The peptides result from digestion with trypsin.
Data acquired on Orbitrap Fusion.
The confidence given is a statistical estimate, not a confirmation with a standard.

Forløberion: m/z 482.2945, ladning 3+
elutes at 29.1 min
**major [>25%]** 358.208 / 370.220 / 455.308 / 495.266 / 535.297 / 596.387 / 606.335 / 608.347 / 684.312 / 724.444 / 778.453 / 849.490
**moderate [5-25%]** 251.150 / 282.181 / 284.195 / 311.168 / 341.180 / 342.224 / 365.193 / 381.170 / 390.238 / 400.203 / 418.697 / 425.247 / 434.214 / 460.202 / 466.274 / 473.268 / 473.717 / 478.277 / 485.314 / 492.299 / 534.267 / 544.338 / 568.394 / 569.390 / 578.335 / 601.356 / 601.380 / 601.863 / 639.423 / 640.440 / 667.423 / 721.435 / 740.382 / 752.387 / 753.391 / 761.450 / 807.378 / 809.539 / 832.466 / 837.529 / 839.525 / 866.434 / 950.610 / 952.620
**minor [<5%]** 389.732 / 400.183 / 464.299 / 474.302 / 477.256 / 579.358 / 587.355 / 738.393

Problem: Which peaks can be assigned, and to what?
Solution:
251.150	LH internal
284.195	GIL internal
341.180	y3-NH3
342.224	a3
358.208	y3
365.193	LHN internal
370.220	b3
389.732	y7++
425.247	y8++
466.274	b4-NH3
477.256	y4-H2O
478.277	ILHN internal
495.266	y4
544.338	b10++
568.394	a5
579.358	b5-NH3
596.387	b5
601.356	b11++
608.347	y5
667.423	b6
721.435	y6
724.444	b7
778.453	y7
832.466	y8-NH3
837.529	b8
849.490	y8
950.610	b9

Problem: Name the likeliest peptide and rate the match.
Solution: {"RVNLIAGILHNPK": "high"}

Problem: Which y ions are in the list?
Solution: y3, y4, y5, y6, y7 and y8.

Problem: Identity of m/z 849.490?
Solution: The ion y8 accounts for m/z 849.490: the last 8 residues (AGILHNPK), charge 1+.

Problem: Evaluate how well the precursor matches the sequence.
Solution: m/z (calc) = 482.2964; error = -4.0 ppm.